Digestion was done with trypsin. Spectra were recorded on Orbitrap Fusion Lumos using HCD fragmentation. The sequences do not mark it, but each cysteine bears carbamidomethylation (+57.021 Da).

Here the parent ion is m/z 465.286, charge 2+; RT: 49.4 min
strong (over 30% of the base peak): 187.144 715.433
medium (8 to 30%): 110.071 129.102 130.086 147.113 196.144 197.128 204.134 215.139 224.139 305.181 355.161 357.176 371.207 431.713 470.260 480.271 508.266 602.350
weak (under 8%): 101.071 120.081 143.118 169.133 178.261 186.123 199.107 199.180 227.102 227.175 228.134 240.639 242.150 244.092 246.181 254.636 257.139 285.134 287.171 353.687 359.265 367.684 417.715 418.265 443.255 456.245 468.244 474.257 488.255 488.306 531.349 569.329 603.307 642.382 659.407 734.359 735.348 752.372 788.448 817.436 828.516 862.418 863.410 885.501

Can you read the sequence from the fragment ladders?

From precursor m/z 465.286 and charge 2+, the neutral mass comes to 928.557 Da.

Series: y; read from: C-terminus; start: water plus a proton (19.018):
y1 147.113: +128.095 = K
y2 246.181: +99.068 = V
y3 359.265: +113.084 = L/I
y4 488.306: +129.041 = E
y5 602.350: +114.044 = N
y6 715.433: +113.083 = L/I
y7 828.516: +113.083 = L/I
Step from the final y ion to the whole peptide (MH+): 101.05 = T

So the match is TLINELVK, and its mass works out to 928.559 Da. The masses do not tell L from I, so that choice is not read from the ladders.

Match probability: 99%
Labelled peaks: 147.113 is y1 | 246.181 is y2 | 359.265 is y3 | 488.306 is y4 | 602.350 is y5 | 715.433 is y6 | 828.516 is y7 | 215.139 is b2 | 129.102 is y1-H2O | 130.086 is y1-NH3 | 197.128 is b2-H2O | 187.144 is a2 | 199.180 is internal LI-CO | 227.175 is internal LI | 228.134 is internal IN | 244.092 is internal NE | 357.176 is internal INE | 456.245 is internal NELV | 470.260 is internal LINE